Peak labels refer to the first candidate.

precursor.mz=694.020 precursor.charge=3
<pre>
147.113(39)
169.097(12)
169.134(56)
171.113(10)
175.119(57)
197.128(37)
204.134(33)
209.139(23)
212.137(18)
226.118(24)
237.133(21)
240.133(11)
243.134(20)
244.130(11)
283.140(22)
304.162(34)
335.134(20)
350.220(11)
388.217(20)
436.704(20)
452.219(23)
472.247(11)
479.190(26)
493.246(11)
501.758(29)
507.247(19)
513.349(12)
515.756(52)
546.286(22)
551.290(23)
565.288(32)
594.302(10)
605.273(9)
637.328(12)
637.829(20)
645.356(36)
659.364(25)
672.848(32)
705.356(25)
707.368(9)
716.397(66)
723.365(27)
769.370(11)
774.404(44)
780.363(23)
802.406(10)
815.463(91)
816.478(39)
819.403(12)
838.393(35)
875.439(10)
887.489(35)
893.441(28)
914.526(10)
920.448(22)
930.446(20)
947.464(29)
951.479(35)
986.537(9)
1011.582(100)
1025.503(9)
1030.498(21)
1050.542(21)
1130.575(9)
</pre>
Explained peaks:
  147.113 y1+
  388.217 y4-CH4SO+
  452.219 y4+
  507.247 b9-NH3++
  515.756 b9++
  565.288 b10++
  594.302 y11++
  659.364 y7-CH4SO+
  705.356 y7-H2O+
  723.365 y7+
  780.363 b7+
  838.393 y8+
  875.439 b8-H2O+
  893.441 b8+
  951.479 y9+
  1030.498 b9+
  1050.542 y10+
Top hit: ADKDNHVLHVIDTGIGM(+15.99)TK
Assignment confidence: 0.90
Also possible: none in contention
Formula: C88H146N26O30S; Monoisotopic mass: 2079.0419 Da; Bonds covered: 8 of 18; Precursor neutral mass: 2079.038 Da; Residues the ladder does not order: A1-V7, T13-I15, G16-T18

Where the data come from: Sample origin: Dreissena polymorpha. Digestion: trypsin. The instrument used was Q Exactive.